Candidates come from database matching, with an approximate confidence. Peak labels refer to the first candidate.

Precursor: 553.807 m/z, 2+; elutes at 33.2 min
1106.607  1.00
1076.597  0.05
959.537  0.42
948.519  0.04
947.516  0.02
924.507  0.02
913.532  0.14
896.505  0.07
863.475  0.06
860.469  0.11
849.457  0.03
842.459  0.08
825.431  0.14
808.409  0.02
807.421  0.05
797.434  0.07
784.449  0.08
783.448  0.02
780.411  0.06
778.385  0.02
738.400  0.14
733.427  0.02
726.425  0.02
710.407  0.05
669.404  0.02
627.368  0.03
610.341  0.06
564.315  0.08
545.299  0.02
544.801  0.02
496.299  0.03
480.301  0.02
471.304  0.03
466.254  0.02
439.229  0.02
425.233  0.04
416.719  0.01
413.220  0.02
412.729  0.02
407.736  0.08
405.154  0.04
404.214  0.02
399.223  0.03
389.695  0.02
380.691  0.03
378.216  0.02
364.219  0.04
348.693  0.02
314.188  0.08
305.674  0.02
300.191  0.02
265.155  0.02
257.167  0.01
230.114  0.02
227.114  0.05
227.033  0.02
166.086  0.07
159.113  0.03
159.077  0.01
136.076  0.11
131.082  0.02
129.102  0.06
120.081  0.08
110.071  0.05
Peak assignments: 1106.607 [precursor], 825.431 [b7-NH3], 738.400 [b6-NH3], 314.188 [b5²⁺], 842.459 [b7], 120.081 [imm F], 166.086 [y1], 863.475 [y7], 610.341 [b5-NH3], 227.114 [b2-NH3], 496.299 [b4-NH3], 627.368 [b5], 545.299 [precursor-NH3²⁺], 413.220 [b7-NH3²⁺], 924.507 [b8-NH3], 544.801 [precursor-H2O²⁺], 265.155 [y2], 412.729 [b7-H2O²⁺], 378.216 [b6²⁺], 305.674 [b5-NH3²⁺], 257.167 [b4²⁺]
Rank 1: SRLRNQSVF
Probability correct: 99%
PTMs: none; Molecular formula: C47H79N17O14; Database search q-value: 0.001; Protein's organism: Homo sapiens

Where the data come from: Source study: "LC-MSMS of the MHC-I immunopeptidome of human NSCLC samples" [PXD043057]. Sample origin: Homo sapiens. The sample: material: lung tumor tissue; clinical group: non-small cell lung carcinoma; extract: MHC class I immunoprecipitation (W6/32), eluted peptides. Enzyme field: none; sample not digested. Instrument | orbitrap.